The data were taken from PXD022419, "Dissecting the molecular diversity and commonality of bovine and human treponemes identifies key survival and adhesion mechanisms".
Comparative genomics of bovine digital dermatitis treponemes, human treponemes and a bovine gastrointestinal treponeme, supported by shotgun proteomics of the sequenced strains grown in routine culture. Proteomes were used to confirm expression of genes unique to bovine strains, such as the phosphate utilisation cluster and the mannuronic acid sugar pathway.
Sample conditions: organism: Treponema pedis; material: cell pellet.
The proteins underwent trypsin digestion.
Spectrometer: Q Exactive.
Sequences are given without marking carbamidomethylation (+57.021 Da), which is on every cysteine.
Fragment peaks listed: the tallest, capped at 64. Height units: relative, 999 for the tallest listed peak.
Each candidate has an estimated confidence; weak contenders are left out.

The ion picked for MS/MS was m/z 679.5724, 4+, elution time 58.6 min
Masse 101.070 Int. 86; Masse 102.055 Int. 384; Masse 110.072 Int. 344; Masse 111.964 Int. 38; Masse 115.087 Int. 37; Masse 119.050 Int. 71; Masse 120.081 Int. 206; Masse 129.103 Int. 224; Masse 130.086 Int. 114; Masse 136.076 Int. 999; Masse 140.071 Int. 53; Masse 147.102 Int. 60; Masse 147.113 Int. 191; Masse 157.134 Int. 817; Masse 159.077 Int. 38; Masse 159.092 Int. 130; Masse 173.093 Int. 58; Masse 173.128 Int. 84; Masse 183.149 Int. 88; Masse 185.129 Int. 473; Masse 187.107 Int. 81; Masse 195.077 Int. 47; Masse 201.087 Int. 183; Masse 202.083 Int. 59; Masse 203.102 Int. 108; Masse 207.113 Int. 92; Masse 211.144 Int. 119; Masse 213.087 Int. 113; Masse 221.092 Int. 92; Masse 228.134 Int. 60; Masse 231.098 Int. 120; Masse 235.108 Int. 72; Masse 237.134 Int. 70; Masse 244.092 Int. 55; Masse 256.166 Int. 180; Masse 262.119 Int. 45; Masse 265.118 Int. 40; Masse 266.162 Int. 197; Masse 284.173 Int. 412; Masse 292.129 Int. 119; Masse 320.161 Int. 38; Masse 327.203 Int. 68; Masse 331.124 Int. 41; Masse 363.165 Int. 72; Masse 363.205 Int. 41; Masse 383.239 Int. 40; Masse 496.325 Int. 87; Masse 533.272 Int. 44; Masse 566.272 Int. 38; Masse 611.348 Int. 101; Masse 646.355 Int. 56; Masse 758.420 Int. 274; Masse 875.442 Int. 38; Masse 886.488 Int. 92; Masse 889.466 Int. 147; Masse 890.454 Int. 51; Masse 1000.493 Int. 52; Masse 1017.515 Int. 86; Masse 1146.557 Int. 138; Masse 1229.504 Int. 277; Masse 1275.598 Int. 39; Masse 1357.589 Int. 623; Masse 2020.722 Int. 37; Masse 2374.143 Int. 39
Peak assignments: [(147.113, "y1 +K"), (284.173, "y2 +H"), (383.239, "y3 +V"), (496.325, "y4 +L"), (611.348, "y5 +D"), (758.420, "y6 +F"), (889.466, "y7 +M"), (1017.515, "y8 +Q"), (1146.557, "y9 +E"), (1275.598, "y10 +E"), (185.129, "b2 +AL"), (256.166, "b3 +A"), (327.203, "b4 +A"), (646.355, "b7 +YGV"), (129.103, "y1-H2O"), (130.086, "y1-NH3"), (266.162, "y2-H2O"), (1000.493, "y8-NH3"), (157.134, "a2"), (173.093, "int AE-CO"), (201.087, "int AE"), (202.083, "int SN"), (203.102, "int ET-CO"), (207.113, "int AY-CO"), (213.087, "int ET-H2O"), (221.092, "int YG"), (228.134, "int GVA"), (231.098, "int ET"), (235.108, "int AY"), (237.134, "int VH"), (244.092, "int NE"), (292.129, "int AYG"), (320.161, "int YGV"), (331.124, "int SNE"), (363.165, "int AAYG"), (101.070, "imm Q"), (102.055, "imm E"), (110.072, "imm H"), (120.081, "imm F"), (136.076, "imm Y")]
Suggested sequence: ALAAYGVAETEYSNEEQMFDLVHK [0.99]
PTMs: none; Chemical formula: C120H179N29O41S; Monoisotopic mass: 2714.2534 Da; Explained intensity: 76%; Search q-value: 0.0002; Protein: Fructose-bisphosphate aldolase class 1 (fda, S5ZL84); Location: 39-62; Order not fixed by the main ion series: A1-L2, Y5-V7, A8-N14